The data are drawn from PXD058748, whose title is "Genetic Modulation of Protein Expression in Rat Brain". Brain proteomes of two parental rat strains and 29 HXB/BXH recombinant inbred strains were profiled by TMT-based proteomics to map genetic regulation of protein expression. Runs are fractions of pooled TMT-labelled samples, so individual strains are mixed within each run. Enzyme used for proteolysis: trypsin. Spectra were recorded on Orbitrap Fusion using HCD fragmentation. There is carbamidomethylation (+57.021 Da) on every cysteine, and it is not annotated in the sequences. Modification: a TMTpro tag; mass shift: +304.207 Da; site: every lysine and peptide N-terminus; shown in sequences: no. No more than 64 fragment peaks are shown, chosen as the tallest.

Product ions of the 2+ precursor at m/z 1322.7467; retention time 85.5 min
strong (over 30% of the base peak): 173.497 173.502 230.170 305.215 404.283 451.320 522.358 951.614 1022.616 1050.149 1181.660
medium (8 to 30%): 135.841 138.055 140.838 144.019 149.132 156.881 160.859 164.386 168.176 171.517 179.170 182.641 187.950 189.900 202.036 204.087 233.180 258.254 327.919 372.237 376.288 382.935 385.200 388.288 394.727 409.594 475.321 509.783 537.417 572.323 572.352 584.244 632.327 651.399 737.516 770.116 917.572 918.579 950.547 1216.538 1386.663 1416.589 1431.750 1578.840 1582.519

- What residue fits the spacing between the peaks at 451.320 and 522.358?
  Difference 71.038, in line with alanine (A) (residue mass 71.037).

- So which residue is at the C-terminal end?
  Lysine [K].

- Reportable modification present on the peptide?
  Negative.

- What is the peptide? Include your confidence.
  KVDDDLGTIEGLEEAK (prob. 99%)

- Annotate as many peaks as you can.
  451.320: y1 | 522.358: y2 | 651.399: y3 | 950.547: y6 | 1578.840: y12 | 737.516: b1 | 951.614: b3 | 1181.660: b5 | 305.215: cleaved tag

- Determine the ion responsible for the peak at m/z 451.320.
  At m/z 451.320: y1, corresponding to the last residue (K), charge 1+.

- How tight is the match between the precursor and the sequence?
  Error 0.0 ppm vs. calculated m/z 1322.7467.

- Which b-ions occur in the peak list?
  b1, b3 and b5.